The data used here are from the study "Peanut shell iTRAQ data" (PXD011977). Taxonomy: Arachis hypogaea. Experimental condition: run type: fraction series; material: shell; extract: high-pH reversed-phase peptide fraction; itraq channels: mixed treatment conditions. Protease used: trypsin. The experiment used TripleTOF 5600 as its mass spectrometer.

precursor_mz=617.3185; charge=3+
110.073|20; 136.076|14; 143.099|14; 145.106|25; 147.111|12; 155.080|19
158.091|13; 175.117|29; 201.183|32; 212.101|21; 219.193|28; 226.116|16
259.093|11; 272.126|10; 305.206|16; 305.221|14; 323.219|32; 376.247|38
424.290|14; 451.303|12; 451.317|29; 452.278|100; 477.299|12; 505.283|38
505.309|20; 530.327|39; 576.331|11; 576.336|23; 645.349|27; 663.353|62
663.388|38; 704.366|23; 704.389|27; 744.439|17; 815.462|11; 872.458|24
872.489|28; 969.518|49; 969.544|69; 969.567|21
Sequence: [+304.2054]-FPNMSPGAVDLLER
ID confidence: very high
Modifications: an iTRAQ 8-plex tag on the N-terminus
Chemical formula: C75[13C]7H132N21[15N]O24S
Backbone bonds with an ion: 9 of 13
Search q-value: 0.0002
Neutral mass: 1848.934 Da
Explained peaks: 175.117 [y1+ +R], 530.327 [y4+ +LLE], 645.349 [y5+ +D], 744.439 [y6+ +V], 815.462 [y7+ +A], 872.489 [y8+ +G], 969.544 [y9+ +P], 452.278 [b1+ +[+304.2054]-F], 663.388 [b3+ +PN], 158.091 [y1-NH3+], 424.290 [a1+]